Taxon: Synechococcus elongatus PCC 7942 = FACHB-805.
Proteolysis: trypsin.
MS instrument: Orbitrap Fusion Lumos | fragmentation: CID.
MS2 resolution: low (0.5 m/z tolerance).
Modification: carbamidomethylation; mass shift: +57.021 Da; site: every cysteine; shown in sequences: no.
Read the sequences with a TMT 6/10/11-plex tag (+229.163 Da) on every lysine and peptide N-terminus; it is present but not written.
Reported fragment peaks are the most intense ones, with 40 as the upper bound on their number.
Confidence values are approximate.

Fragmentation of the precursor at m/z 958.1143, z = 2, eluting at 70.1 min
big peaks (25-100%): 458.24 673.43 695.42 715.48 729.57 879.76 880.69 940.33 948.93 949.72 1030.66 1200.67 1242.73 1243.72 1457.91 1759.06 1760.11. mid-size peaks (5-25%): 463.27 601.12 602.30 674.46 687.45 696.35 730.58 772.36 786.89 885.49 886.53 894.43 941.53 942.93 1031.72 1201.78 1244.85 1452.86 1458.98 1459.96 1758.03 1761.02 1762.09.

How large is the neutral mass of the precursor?
M = (m/z − 1.00728) × 2 = 1914.214 Da.

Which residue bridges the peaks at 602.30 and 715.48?
The separation is 113.18, consistent with leucine or isoleucine (L/I) at residue mass 113.08.

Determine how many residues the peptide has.
The peptide has 12 residues.

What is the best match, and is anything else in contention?
- LDSGIGIKPISK - 99%

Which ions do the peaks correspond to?
463.27,y2
673.43,y4
1030.66,y5
1200.67,y7
601.12,y7^2+
1457.91,y10
729.57,y10^2+
786.89,y11^2+
458.24,b2
602.30,b4
715.48,b5
772.36,b6
885.49,b7
1242.73,b8
1452.86,b10
687.45,a5
948.93,parent-H2O^2+
674.46,y4 M+1
886.53,b7 M+1
1031.72,y5 M+1
1201.78,y7 M+1
1243.72,b8 M+1
1458.98,y10 M+1

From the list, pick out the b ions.
b2, b4, b5, b6, b7, b8 and b10.

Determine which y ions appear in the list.
y2, y4, y5, y7, y10 and y11.

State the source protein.
Isocitrate dehydrogenase [NADP] (Synpcc7942_1719, Q31MH0), residues 197 to 208; it is shared, with other genes numbering 1.